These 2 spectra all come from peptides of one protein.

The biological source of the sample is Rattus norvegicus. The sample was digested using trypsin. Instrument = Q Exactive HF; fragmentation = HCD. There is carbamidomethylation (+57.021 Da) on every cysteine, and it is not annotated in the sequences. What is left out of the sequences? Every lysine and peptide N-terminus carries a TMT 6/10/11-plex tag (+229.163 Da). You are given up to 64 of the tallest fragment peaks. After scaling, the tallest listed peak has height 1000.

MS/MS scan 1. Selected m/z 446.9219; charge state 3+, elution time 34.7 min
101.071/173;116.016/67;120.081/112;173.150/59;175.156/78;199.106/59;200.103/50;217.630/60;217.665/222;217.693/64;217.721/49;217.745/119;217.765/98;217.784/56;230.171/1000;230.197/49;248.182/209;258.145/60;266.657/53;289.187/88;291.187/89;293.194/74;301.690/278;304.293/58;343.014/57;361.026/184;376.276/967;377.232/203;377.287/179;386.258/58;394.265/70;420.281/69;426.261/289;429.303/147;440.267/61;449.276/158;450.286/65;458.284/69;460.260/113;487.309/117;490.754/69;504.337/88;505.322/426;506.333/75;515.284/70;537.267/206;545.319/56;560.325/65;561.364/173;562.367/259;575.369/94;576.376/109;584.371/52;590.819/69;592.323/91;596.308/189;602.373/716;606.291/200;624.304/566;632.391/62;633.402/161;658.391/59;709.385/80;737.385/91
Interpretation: FCSLPEK
Probability correct: 99%
Peak identities: 376.276 y1; 505.322 y2; 602.373 y3; 301.690 y3(2+); 537.267 b2; 624.304 b3; 737.385 b4; 487.309 y2-18; 606.291 b3-18; 596.308 a3; 120.081 F immonium; 230.171 intact tag

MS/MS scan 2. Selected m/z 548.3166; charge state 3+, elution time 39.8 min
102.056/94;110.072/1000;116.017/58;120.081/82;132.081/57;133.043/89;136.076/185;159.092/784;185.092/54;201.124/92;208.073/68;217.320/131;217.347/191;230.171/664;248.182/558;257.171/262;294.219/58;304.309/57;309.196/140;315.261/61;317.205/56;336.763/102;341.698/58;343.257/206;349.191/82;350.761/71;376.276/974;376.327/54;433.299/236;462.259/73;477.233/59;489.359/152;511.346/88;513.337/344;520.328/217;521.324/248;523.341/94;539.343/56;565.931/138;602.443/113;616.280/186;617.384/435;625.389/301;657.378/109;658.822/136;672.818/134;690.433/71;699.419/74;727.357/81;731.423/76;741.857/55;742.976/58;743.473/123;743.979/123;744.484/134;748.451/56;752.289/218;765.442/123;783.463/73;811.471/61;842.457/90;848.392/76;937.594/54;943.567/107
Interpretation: IPANWTNPSGK
Probability correct: 99%
Peak identities: 376.276 y1; 433.299 y2; 520.328 y3; 617.384 y4; 309.196 y4(2+); 731.423 y5; 343.257 b1; 511.346 b3; 625.389 b4; 811.471 b5; 315.261 a1; 159.092 W immonium; 230.171 intact tag

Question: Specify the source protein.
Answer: Tripeptidyl-peptidase 2 (Tpp2, Q64560).

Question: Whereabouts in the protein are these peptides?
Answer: IPANWTNPSGK (99-109), FCSLPEK (709-715).

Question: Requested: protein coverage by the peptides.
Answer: 1% of the protein: 18 of 1249 residues.